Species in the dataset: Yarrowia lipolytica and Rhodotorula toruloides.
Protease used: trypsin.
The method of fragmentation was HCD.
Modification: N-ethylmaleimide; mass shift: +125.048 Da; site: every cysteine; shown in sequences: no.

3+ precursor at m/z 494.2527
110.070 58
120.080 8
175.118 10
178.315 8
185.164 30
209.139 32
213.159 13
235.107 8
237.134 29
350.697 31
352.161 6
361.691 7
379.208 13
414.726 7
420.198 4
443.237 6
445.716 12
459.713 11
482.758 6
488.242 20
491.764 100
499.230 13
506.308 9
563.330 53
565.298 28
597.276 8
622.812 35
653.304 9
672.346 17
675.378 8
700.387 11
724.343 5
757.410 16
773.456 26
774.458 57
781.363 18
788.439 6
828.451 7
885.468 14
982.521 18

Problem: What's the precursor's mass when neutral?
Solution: The expression (m/z − 1.00728) × 3 evaluates to 1479.736 Da.

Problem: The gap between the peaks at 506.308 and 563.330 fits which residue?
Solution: For a gap of 57.022, the match is glycine (G), with residue mass 57.021.

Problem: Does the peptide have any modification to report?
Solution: None.

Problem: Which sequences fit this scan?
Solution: HVDFPGAGHGFAIR
Confidence: 99%

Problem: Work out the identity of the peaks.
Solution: 491.76 -> y_10++, 110.07 -> immonium H, 563.33 -> y_5+, 622.81 -> y_12++, 209.14 -> a_2+, 350.70 -> y_6++, 237.13 -> b_2+, 565.30 -> y_11++, 982.52 -> y_10+, 781.36 -> b_8+, 672.35 -> y_13++, 757.41 -> y_7+, 885.47 -> y_9+, 379.21 -> y_7++, 499.23 -> b_4+, 459.71 -> b_9++, 700.39 -> y_6+, 175.12 -> y_1+, 653.30 -> b_6+, 506.31 -> y_4+, 120.08 -> immonium F, 597.28 -> b_12++, 828.45 -> y_8+, 414.73 -> y_8++, 443.24 -> y_9++, 352.16 -> b_3+, 724.34 -> b_7+, 420.20 -> PGAGH internal

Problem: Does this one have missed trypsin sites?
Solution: No site was missed.

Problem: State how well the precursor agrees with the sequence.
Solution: Error -0.6 ppm vs. calculated m/z 494.2530.